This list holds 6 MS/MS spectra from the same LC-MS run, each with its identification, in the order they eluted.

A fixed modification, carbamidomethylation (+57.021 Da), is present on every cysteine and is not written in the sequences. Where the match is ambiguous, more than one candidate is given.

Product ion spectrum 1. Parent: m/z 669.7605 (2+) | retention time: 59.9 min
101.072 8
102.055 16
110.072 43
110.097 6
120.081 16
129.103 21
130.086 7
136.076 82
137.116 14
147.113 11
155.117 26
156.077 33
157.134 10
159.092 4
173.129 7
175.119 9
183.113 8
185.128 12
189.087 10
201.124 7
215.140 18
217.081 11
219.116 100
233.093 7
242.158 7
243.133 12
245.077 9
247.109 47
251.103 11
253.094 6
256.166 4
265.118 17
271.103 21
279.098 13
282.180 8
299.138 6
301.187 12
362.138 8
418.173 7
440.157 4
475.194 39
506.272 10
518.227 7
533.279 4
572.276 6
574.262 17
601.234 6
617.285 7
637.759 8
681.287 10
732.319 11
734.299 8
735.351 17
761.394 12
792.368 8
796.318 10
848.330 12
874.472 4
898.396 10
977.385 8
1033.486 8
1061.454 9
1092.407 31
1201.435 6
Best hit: M[+15.9949]VDENCVGFDH [99%]
Elemental formula: C54H79N15O21S2 | Source protein: Multifunctional protein CAD (CAD, P27708) | Location: 782-792 | Protein's organism: Homo sapiens | Order not fixed by the main ion series: M1-V2
Peak identities:
101.072 8 ?
102.055 16 immonium E
110.072 43 immonium H
110.097 6 ?
120.081 16 immonium F
129.103 21 ?
130.086 7 ?
136.076 82 ?
137.116 14 ?
147.113 11 ?
155.117 26 ?
156.077 33 y1
157.134 10 ?
159.092 4 ?
173.129 7 ?
175.119 9 ?
183.113 8 b2-CH4SO
185.128 12 ?
189.087 10 ?
201.124 7 ?
215.140 18 ?
217.081 11 int(DE-CO)
219.116 100 a2
233.093 7 ?
242.158 7 ?
243.133 12 ?
245.077 9 int(DE)
247.109 47 b2
251.103 11 ?
253.094 6 y2-H2O
256.166 4 ?
265.118 17 ?
271.103 21 y2
279.098 13 ?
282.180 8 ?
299.138 6 ?
301.187 12 ?
362.138 8 b3
418.173 7 y3
440.157 4 ?
475.194 39 y4
506.272 10 ?
518.227 7 ?
533.279 4 ?
572.276 6 ?
574.262 17 y5
601.234 6 ?
617.285 7 ?
637.759 8 precursor-CH4SO(2+)
681.287 10 ?
732.319 11 ?
734.299 8 y6
735.351 17 ?
761.394 12 ?
792.368 8 ?
796.318 10 ?
848.330 12 y7
874.472 4 ?
898.396 10 ?
977.385 8 y8
1033.486 8 ?
1061.454 9 ?
1092.407 31 y9
1201.435 6 ?

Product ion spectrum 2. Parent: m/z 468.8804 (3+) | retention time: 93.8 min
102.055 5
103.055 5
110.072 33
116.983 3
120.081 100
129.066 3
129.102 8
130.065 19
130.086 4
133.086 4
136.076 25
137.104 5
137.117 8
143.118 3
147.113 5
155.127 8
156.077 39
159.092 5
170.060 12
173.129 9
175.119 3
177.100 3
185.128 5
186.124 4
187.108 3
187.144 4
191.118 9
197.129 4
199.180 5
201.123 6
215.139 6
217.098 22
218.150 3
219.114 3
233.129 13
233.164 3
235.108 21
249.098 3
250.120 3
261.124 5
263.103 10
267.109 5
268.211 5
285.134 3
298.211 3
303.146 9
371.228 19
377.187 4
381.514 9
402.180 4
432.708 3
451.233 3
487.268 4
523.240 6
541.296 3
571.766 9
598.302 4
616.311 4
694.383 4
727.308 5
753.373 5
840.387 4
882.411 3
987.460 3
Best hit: FDPYEHEALFH [99%]
Elemental formula: C67H85N15O19 | Source protein: GrpE protein homolog 1, mitochondrial (GRPEL1, Q9HAV7) | Location: 170-180 | Protein's organism: Homo sapiens | Order not fixed by the main ion series: F1-D2, A8-L9
Peak identities:
102.055 5 immonium E
103.055 5 ?
110.072 33 immonium H
116.983 3 ?
120.081 100 immonium F
129.066 3 ?
129.102 8 ?
130.065 19 ?
130.086 4 ?
133.086 4 ?
136.076 25 immonium Y
137.104 5 ?
137.117 8 ?
143.118 3 ?
147.113 5 ?
155.127 8 ?
156.077 39 y1
159.092 5 ?
170.060 12 ?
173.129 9 ?
175.119 3 ?
177.100 3 ?
185.128 5 int(AL)
186.124 4 ?
187.108 3 ?
187.144 4 ?
191.118 9 ?
197.129 4 ?
199.180 5 ?
201.123 6 ?
215.139 6 ?
217.098 22 ?
218.150 3 ?
219.114 3 ?
233.129 13 int(PY-CO)
233.164 3 ?
235.108 21 a2
249.098 3 int(EH-H2O)
250.120 3 ?
261.124 5 int(PY)
263.103 10 b2
267.109 5 int(EH)
268.211 5 ?
285.134 3 y2-H2O
298.211 3 ?
303.146 9 y2
371.228 19 ?
377.187 4 y6(2+)
381.514 9 y9(3+)
402.180 4 ?
432.708 3 y7-H2O(2+)
451.233 3 int(HEAL)
487.268 4 y4
523.240 6 y8(2+)
541.296 3 ?
571.766 9 y9(2+)
598.302 4 y5-H2O
616.311 4 y5
694.383 4 ?
727.308 5 int(PYEHEA)
753.373 5 y6
840.387 4 ?
882.411 3 y7
987.460 3 ?

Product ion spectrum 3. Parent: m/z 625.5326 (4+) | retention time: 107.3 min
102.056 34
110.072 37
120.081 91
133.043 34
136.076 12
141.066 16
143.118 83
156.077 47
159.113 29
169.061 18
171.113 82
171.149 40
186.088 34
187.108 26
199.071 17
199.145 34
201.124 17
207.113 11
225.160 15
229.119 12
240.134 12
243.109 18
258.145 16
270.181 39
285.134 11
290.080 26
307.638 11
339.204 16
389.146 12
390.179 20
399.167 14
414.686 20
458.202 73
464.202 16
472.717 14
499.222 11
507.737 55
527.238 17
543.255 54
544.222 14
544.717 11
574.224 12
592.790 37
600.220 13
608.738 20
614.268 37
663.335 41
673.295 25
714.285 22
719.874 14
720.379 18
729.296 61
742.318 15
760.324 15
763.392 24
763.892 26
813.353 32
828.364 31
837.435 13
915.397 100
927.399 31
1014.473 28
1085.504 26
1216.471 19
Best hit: ANEFHDVNCEVVAVSVDSHFSH [99%]
Elemental formula: C107H155N31O37S | Source protein: Thioredoxin-dependent peroxide reductase, mitochondrial (PRDX3, P30048) | Location: 119-140 | Protein's organism: Homo sapiens | Order not fixed by the main ion series: A1-N2, E3-D6
Peak identities:
102.056 34 immonium E
110.072 37 immonium H
120.081 91 immonium F
133.043 34 immonium C(cam)
136.076 12 ?
141.066 16 ?
143.118 83 int(VA-CO)
156.077 47 y1
159.113 29 int(VS-CO)
169.061 18 b2-NH3
171.113 82 int(VA)
171.149 40 int(VV-CO)
186.088 34 b2
187.108 26 int(VS)
199.071 17 ?
199.145 34 int(VV)
201.124 17 int(EV-CO)
207.113 11 ?
225.160 15 ?
229.119 12 int(EV)
240.134 12 int(AVS-H2O)
243.109 18 y2
258.145 16 int(AVS)
270.181 39 int(VVA)
285.134 11 int(FH)
290.080 26 int(CE)
307.638 11 y5(2+)
339.204 16 ?
389.146 12 ?
390.179 20 y3
399.167 14 ?
414.686 20 y7(2+)
458.202 73 y8(2+)
464.202 16 b8(2+)
472.717 14 ?
499.222 11 ?
507.737 55 y9(2+)
527.238 17 y4
543.255 54 y10(2+)
544.222 14 b9(2+)
544.717 11 ?
574.224 12 ?
592.790 37 y11(2+)
600.220 13 b10-NH3(2+)
608.738 20 b10(2+)
614.268 37 y5
663.335 41 ?
673.295 25 ?
714.285 22 b6
719.874 14 ?
720.379 18 ?
729.296 61 y6
742.318 15 ?
760.324 15 ?
763.392 24 ?
763.892 26 ?
813.353 32 b7
828.364 31 y7
837.435 13 ?
915.397 100 y8
927.399 31 b8
1014.473 28 y9
1085.504 26 y10
1216.471 19 b10

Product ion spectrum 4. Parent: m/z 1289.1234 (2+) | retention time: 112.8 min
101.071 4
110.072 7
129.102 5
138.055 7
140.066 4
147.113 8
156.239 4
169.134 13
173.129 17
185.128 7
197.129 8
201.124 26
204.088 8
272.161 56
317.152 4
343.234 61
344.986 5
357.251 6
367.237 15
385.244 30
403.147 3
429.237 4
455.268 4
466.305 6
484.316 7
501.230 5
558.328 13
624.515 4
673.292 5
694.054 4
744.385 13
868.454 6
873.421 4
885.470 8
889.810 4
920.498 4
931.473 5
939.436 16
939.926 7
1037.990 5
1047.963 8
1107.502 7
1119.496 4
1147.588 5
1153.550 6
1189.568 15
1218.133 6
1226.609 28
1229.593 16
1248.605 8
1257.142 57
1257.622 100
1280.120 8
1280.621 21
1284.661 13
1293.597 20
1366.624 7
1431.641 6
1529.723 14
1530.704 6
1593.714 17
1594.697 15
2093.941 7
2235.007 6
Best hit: TVALVTDNAVYHWSM[+15.9949]EGESQPVK [99%]
Elemental formula: C113H173N29O38S | Source protein: Clathrin heavy chain 1 (CLTC, Q00610) | Location: 118-140 | Protein's organism: Homo sapiens | Order not fixed by the main ion series: T1-V2, T6-D7, N8-A9, S14-M15, G17-E18, S19-Q20, P21-V22
Peak identities:
101.071 4 immonium Q
110.072 7 immonium H
129.102 5 y1-H2O
138.055 7 ?
140.066 4 ?
147.113 8 y1
156.239 4 ?
169.134 13 int(PV-CO)
173.129 17 a2
185.128 7 int(AL)
197.129 8 int(PV)
201.124 26 b2
204.088 8 ?
272.161 56 b3
317.152 4 ?
343.234 61 y3
344.986 5 ?
357.251 6 a4
367.237 15 b4-H2O
385.244 30 b4
403.147 3 int(EGES)
429.237 4 int(LVTD)
455.268 4 ?
466.305 6 b5-H2O
484.316 7 b5
501.230 5 ?
558.328 13 y5
624.515 4 ?
673.292 5 ?
694.054 4 ?
744.385 13 y7
868.454 6 b9-NH3
873.421 4 y8
885.470 8 b9
889.810 4 ?
920.498 4 ?
931.473 5 ?
939.436 16 y16(2+)
939.926 7 ?
1037.990 5 ?
1047.963 8 ?
1107.502 7 y10
1119.496 4 ?
1147.588 5 b11
1153.550 6 y20(2+)
1189.568 15 ?
1218.133 6 ?
1226.609 28 ?
1229.593 16 y22-H2O(2+)
1248.605 8 ?
1257.142 57 ?
1257.622 100 ?
1280.120 8 precursor-H2O(2+)
1280.621 21 precursor-NH3(2+)
1284.661 13 b12
1293.597 20 y11
1366.624 7 ?
1431.641 6 ?
1529.723 14 ?
1530.704 6 ?
1593.714 17 y13
1594.697 15 ?
2093.941 7 y18
2235.007 6 b20

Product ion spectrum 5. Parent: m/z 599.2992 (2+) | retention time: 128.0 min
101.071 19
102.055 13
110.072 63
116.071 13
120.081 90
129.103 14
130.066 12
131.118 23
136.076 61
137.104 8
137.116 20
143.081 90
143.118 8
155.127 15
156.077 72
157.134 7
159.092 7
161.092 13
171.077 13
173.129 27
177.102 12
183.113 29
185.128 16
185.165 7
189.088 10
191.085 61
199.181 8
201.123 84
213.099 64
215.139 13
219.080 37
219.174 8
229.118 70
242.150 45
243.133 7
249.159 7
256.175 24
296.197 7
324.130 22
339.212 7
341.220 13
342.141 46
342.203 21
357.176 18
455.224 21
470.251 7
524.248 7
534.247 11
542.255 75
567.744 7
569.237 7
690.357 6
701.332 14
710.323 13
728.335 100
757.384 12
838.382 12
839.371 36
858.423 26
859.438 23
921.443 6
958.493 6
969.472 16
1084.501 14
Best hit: LDLQWSLEGH [99%]
Elemental formula: C54H80N14O17 | Source protein: Superkiller complex protein 8 (SKIC8, Q9GZS3) | Location: 54-63 | Protein's organism: Homo sapiens | Order not fixed by the main ion series: none
Peak identities:
101.071 19 immonium Q
102.055 13 immonium E
110.072 63 immonium H
116.071 13 ?
120.081 90 ?
129.103 14 ?
130.066 12 ?
131.118 23 ?
136.076 61 ?
137.104 8 ?
137.116 20 ?
143.081 90 ?
143.118 8 ?
155.127 15 ?
156.077 72 y1
157.134 7 ?
159.092 7 immonium W
161.092 13 ?
171.077 13 ?
173.129 27 ?
177.102 12 ?
183.113 29 ?
185.128 16 ?
185.165 7 ?
189.088 10 ?
191.085 61 ?
199.181 8 ?
201.123 84 a2
213.099 64 y2
215.139 13 int(LE-CO)
219.080 37 ?
219.174 8 ?
229.118 70 b2
242.150 45 int(LQ)
243.133 7 int(LE)
249.159 7 ?
256.175 24 ?
296.197 7 ?
324.130 22 y3-H2O
339.212 7 ?
341.220 13 ?
342.141 46 y3
342.203 21 b3
357.176 18 int(DLQ)
455.224 21 y4
470.251 7 ?
524.248 7 y5-H2O
534.247 11 y9-NH3(2+)
542.255 75 y5
567.744 7 ?
569.237 7 ?
690.357 6 ?
701.332 14 ?
710.323 13 y6-H2O
728.335 100 y6
757.384 12 ?
838.382 12 y7-H2O
839.371 36 y7-NH3
858.423 26 ?
859.438 23 ?
921.443 6 ?
958.493 6 ?
969.472 16 y8
1084.501 14 y9

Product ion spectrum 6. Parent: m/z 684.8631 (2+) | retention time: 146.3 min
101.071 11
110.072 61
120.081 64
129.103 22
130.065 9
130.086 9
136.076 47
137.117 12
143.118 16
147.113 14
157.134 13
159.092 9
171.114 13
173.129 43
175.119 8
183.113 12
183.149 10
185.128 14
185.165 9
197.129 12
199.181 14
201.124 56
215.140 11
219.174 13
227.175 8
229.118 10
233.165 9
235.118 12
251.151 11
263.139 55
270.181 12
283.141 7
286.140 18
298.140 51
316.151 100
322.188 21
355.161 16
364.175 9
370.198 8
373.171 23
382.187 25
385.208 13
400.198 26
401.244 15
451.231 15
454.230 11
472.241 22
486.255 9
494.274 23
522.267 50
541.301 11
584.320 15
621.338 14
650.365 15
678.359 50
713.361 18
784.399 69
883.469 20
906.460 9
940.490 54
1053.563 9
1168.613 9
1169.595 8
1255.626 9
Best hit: ISDLGVAEALHPF [99%]
Elemental formula: C63H97N15O19 | Source protein: Serine/threonine-protein kinase STK11 (STK11, Q15831) | Location: 192-204 | Protein's organism: Homo sapiens | Order not fixed by the main ion series: A9-L10, P12-F13
Peak identities:
101.071 11 ?
110.072 61 immonium H
120.081 64 immonium F
129.103 22 ?
130.065 9 ?
130.086 9 ?
136.076 47 ?
137.117 12 ?
143.118 16 int(LG-CO)
147.113 14 ?
157.134 13 int(AL-CO)
159.092 9 ?
171.114 13 int(LG)
173.129 43 a2
175.119 8 ?
183.113 12 b2-H2O
183.149 10 ?
185.128 14 int(AL)
185.165 9 ?
197.129 12 ?
199.181 14 ?
201.124 56 b2
215.140 11 ?
219.174 13 ?
227.175 8 ?
229.118 10 int(DL)
233.165 9 ?
235.118 12 int(HP)
251.151 11 int(LH)
263.139 55 y2
270.181 12 int(LGV)
283.141 7 ?
286.140 18 int(DLG)
298.140 51 b3-H2O
316.151 100 b3
322.188 21 int(ALH)
355.161 16 ?
364.175 9 ?
370.198 8 ?
373.171 23 int(SDLG)
382.187 25 y3-H2O
385.208 13 int(DLGV)
400.198 26 y3
401.244 15 ?
451.231 15 int(EALH)
454.230 11 ?
472.241 22 ?
486.255 9 b5
494.274 23 ?
522.267 50 ?
541.301 11 ?
584.320 15 y5
621.338 14 ?
650.365 15 ?
678.359 50 ?
713.361 18 y6
784.399 69 y7
883.469 20 y8
906.460 9 ?
940.490 54 y9
1053.563 9 ?
1168.613 9 ?
1169.595 8 ?
1255.626 9 y12

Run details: The biological source of the sample is Homo sapiens. The sample: material: formalin-fixed paraffin-embedded tumor tissue; clinical group: diffuse large B-cell lymphoma; mixed: patient tumor and super-SILAC cell line standard; extract: tryptic peptides, strong anion exchange fractionation. Tandem mass spectra were obtained by HCD.